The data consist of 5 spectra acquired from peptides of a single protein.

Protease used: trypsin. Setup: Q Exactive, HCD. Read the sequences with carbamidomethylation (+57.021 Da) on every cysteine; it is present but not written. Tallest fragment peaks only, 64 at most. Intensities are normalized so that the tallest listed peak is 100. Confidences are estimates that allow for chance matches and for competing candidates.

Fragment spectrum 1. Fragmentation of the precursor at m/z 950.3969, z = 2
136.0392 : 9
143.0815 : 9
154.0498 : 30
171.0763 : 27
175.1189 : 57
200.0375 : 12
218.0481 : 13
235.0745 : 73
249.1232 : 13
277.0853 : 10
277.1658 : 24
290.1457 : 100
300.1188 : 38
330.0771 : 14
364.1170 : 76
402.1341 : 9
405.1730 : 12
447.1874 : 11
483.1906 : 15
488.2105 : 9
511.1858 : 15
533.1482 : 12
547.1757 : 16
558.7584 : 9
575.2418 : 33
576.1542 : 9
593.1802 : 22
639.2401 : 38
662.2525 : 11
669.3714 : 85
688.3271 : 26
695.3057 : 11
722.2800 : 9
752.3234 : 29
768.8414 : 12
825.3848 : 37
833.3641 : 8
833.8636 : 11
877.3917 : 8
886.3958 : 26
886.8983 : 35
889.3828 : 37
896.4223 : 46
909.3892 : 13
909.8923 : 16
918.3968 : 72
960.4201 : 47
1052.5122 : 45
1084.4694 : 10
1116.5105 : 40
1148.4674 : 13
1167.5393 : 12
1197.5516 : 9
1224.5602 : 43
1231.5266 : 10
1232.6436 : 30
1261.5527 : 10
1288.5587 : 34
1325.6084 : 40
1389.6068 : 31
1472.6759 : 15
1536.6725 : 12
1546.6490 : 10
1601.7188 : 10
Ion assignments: {"290.1457": "y2", "364.1170": "b3", "235.0745": "b2", "918.3968": "parent-CH4SO^2+", "175.1189": "y1", "960.4201": "y8", "896.4223": "y8-CH4SO", "1052.5122": "y10-CH4SO", "1224.5602": "y12-CH4SO", "1325.6084": "y13-CH4SO", "1116.5105": "y10", "300.1188": "b3-CH4SO", "639.2401": "y5", "889.3828": "y7", "825.3848": "y7-CH4SO", "1288.5587": "y12", "575.2418": "y5-CH4SO", "1389.6068": "y13", "752.3234": "y6", "171.0763": "b2-CH4SO", "688.3271": "y6-CH4SO", "1472.6759": "y14-CH4SO", "511.1858": "b4", "483.1906": "a4", "249.1232": "int FT", "1148.4674": "b11", "405.1730": "y3", "1167.5393": "y11-CH4SO", "1536.6725": "y14", "768.8414": "y14^2+", "833.8636": "y15^2+ M+1", "695.3057": "y13^2+", "447.1874": "b4-CH4SO", "1084.4694": "b11-CH4SO", "1231.5266": "y11", "277.0853": "int M[Oxidation]E", "1546.6490": "b15-CH4SO", "1601.7188": "y15-CH4SO", "1261.5527": "b12", "1197.5516": "b12-CH4SO", "558.7584": "y10^2+", "488.2105": "y4-CH4SO", "833.3641": "y15^2+"}
Potential peptides:
1) SM[Oxidation]EFTGDGVAHLSM[Oxidation]DDR	near certain, 99%

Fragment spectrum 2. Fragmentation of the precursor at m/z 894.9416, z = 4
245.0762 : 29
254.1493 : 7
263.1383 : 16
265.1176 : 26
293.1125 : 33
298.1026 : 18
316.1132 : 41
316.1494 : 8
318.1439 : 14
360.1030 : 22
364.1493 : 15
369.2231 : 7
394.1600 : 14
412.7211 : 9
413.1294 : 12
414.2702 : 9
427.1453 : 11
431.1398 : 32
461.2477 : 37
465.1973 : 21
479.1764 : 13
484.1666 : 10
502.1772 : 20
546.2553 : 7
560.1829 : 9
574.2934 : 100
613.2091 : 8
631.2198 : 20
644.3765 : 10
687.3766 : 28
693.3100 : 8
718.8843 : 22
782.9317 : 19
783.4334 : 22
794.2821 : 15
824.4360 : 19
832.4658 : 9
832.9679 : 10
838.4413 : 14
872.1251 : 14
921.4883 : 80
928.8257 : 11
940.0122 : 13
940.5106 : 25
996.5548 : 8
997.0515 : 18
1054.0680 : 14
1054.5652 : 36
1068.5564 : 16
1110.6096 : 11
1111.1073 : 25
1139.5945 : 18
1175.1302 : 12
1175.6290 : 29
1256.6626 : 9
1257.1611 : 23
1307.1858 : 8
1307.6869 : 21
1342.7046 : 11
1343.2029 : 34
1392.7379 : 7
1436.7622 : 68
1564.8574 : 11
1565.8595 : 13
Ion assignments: {"574.2934": "y5", "921.4883": "y8", "1436.7622": "y13", "316.1132": "b3", "461.2477": "y8^2+", "293.1125": "int EY", "431.1398": "b4", "1175.6290": "y21^2+ M+1", "245.0762": "int DE", "687.3766": "y6", "265.1176": "int TY", "1111.1073": "y20^2+ M+1", "940.5106": "y17^2+ M+1", "1257.1611": "y22^2+ M+1", "783.4334": "y14^2+ M+1", "718.8843": "y13^2+", "360.1030": "int DED", "1307.6869": "y23^2+ M+1", "465.1973": "int ATYE", "502.1772": "b5", "631.2198": "b6", "782.9317": "y14^2+", "824.4360": "y7", "997.0515": "y18^2+ M+1", "1139.5945": "y10", "298.1026": "b3-H2O", "1068.5564": "y9", "263.1383": "int YV", "794.2821": "b7", "364.1493": "int AEY", "1054.0680": "y19^2+", "394.1600": "int TYE", "940.0122": "y17^2+", "1565.8595": "y14 M+1", "479.1764": "int DAEY", "413.1294": "b4-H2O", "1175.1302": "y21^2+", "1564.8574": "y14", "1342.7046": "y24^2+", "1110.6096": "y20^2+", "484.1666": "b5-H2O", "832.9679": "y15^2+ M+1", "412.7211": "y7^2+", "1256.6626": "y22^2+", "832.4658": "y15^2+", "996.5548": "y18^2+", "1307.1858": "y23^2+", "613.2091": "b6-H2O", "316.1494": "int DLS"}
Potential peptides:
1) ADEDAEYVATYEIDLSQVKPTVAFPHLPSNTR	near certain, 99%

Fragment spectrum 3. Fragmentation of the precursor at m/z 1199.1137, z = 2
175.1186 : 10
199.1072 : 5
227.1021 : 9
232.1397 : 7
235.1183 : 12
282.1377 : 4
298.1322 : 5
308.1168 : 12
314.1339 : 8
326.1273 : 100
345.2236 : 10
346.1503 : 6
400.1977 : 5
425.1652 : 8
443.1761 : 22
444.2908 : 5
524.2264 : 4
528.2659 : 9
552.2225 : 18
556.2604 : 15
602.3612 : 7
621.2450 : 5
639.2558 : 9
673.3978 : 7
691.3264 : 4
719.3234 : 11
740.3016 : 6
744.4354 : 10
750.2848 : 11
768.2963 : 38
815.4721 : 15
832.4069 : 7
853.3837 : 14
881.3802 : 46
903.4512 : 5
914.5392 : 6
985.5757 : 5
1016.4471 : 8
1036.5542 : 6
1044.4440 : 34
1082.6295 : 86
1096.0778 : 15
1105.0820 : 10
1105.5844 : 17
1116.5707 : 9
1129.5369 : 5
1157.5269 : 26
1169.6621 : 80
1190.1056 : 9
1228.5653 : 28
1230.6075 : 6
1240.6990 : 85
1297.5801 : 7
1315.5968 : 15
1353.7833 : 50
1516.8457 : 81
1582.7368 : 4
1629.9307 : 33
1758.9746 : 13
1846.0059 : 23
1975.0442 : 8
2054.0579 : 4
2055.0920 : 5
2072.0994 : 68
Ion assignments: {"326.1273": "b3", "1082.6295": "y12", "1240.6990": "y14", "1516.8457": "y16", "1169.6621": "y13", "2072.0994": "y21", "1353.7833": "y15", "881.3802": "b8", "768.2963": "b7", "1044.4440": "b9", "1629.9307": "y17", "1228.5653": "b11", "1157.5269": "b10", "1846.0059": "y19", "443.1761": "int PESE", "552.2225": "b5", "1105.5844": "y22^2+ M+1", "815.4721": "y9", "556.2604": "int PESEI", "1096.0778": "y22-H2O^2+", "1315.5968": "b12", "853.3837": "a8", "1758.9746": "y18", "308.1168": "b3-H2O", "235.1183": "int HP", "719.3234": "int PESEIY", "750.2848": "b7-H2O", "345.2236": "y3", "744.4354": "y8", "1105.0820": "y22^2+", "175.1186": "y1", "639.2558": "b6", "227.1021": "int PE", "1190.1056": "parent-H2O^2+", "1016.4471": "a9", "1975.0442": "y20", "314.1339": "int PES", "1297.5801": "b12-H2O", "673.3978": "y7", "602.3612": "y6", "232.1397": "y2", "914.5392": "y10", "740.3016": "a7", "1036.5542": "y21^2+", "298.1322": "a3", "199.1072": "int PE-CO", "444.2908": "y4", "985.5757": "y11", "1129.5369": "a10", "621.2450": "b6-H2O", "524.2264": "a5"}
Potential peptides:
1) MGHPESEIYLASPAVAAASAVLGR	near certain, 99%

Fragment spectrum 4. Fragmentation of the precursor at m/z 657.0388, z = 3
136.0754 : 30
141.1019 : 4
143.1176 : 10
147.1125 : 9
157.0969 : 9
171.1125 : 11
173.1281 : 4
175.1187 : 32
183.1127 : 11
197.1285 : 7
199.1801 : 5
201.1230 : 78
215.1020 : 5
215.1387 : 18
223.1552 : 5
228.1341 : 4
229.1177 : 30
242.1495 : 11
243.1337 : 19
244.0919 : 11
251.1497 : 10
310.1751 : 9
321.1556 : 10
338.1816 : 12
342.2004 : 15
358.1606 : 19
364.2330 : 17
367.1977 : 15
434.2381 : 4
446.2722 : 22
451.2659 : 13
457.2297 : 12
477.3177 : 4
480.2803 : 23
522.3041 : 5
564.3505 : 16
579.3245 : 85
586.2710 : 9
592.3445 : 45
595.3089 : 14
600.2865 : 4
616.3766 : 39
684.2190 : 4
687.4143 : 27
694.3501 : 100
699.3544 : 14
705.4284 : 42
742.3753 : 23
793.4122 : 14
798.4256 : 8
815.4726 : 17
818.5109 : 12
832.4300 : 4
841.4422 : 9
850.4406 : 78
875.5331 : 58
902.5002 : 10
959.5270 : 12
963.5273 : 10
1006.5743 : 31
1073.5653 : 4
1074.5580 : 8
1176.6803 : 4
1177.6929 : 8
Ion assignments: {"694.3501": "y6", "579.3245": "y5", "201.1230": "a2", "850.4406": "y8", "875.5331": "b8", "592.3445": "b5", "705.4284": "b6", "175.1187": "y1", "1006.5743": "b9", "229.1177": "b2", "136.0754": "imm Y", "687.4143": "b6-H2O", "364.2330": "int ILH", "564.3505": "a5", "342.2004": "b3", "793.4122": "y7", "451.2659": "y3", "338.1816": "y2", "818.5109": "b7", "242.1495": "int GAL", "244.0919": "int DGA", "171.1125": "int IG", "251.1497": "int LH", "963.5273": "y9", "321.1556": "y2-NH3", "143.1176": "int IG-CO", "157.0969": "int GV", "223.1552": "int LH-CO", "522.3041": "y4", "215.1020": "int VD", "1176.6803": "b11", "477.3177": "int IILH", "832.4300": "y8-H2O", "434.2381": "y3-NH3"}
Potential peptides:
1) DIILHIIGMIGVDGALYR	near certain, 99%

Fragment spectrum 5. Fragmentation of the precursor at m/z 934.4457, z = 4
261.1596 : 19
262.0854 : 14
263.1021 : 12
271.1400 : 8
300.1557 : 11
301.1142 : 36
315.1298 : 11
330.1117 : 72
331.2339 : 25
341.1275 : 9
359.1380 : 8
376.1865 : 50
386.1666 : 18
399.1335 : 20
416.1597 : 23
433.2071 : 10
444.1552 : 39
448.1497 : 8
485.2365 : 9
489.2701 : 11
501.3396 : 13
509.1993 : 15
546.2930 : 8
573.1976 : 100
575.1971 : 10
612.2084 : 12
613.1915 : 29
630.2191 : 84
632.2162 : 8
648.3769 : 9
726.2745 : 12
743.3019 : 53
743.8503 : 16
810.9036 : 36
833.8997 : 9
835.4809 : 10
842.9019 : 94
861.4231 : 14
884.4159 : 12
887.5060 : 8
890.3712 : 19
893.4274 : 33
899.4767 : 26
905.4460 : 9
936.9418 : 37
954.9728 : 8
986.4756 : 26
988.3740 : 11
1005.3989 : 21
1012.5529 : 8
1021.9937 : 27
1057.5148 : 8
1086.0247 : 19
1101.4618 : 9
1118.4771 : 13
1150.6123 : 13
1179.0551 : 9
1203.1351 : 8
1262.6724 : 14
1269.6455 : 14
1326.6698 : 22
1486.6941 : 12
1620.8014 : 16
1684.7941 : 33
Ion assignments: {"573.1976": "b5", "842.9019": "y16^2+", "630.2191": "b6", "330.1117": "b3", "743.3019": "b7", "376.1865": "int LFD", "444.1552": "b4", "936.9418": "y18^2+", "301.1142": "int NEG", "810.9036": "y16-CH4SO^2+", "893.4274": "y17^2+", "1684.7941": "y16", "613.1915": "b6-NH3", "1021.9937": "y20^2+", "899.4767": "y9", "986.4756": "y19^2+", "331.2339": "y3", "416.1597": "a4", "1326.6698": "y13", "1005.3989": "b9", "890.3712": "b8", "1086.0247": "y22^2+", "261.1596": "int LF", "1620.8014": "y16-CH4SO", "743.8503": "y14^2+", "509.1993": "b5-CH4SO", "1269.6455": "y12", "262.0854": "int M[Oxidation]N", "1262.6724": "y13-CH4SO", "861.4231": "y17-CH4SO^2+", "1118.4771": "b10", "501.3396": "y5", "726.2745": "b7-NH3", "612.2084": "b6-H2O", "263.1021": "int FD", "884.4159": "y17-H2O^2+", "1486.6941": "y14", "988.3740": "b9-NH3", "315.1298": "int DAGA", "300.1557": "int EGL", "489.2701": "int LFDI", "433.2071": "int GLFD", "835.4809": "y9-CH4SO", "833.8997": "y16-H2O^2+", "1101.4618": "b10-NH3", "1179.0551": "y24^2+", "648.3769": "y6", "341.1275": "int PTC-H2O", "448.1497": "int M[Oxidation]NEG", "359.1380": "int PTC", "1012.5529": "y10", "271.1400": "int AGAA", "1057.5148": "y21^2+"}
Potential peptides:
1) [Gln->pyro-Glu]-QAM[Oxidation]NEGLFDIFIDAGAAVSTPTCGPCLGGHM[Oxidation]GILAK	near certain, 99%

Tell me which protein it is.
3-isopropylmalate dehydratase large subunit (leuC, A3DHI4, Acetivibrio thermocellus).

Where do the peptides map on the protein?
DIILHIIGMIGVDGALYR (177-194), SMEFTGDGVAHLSMDDR (195-211), ADEDAEYVATYEIDLSQVKPTVAFPHLPSNTR (251-282), QAMNEGLFDIFIDAGAAVSTPTCGPCLGGHMGILAK (338-373), MGHPESEIYLASPAVAAASAVLGR (389-412).

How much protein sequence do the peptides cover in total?
Coverage = 127/419 residues = 30%.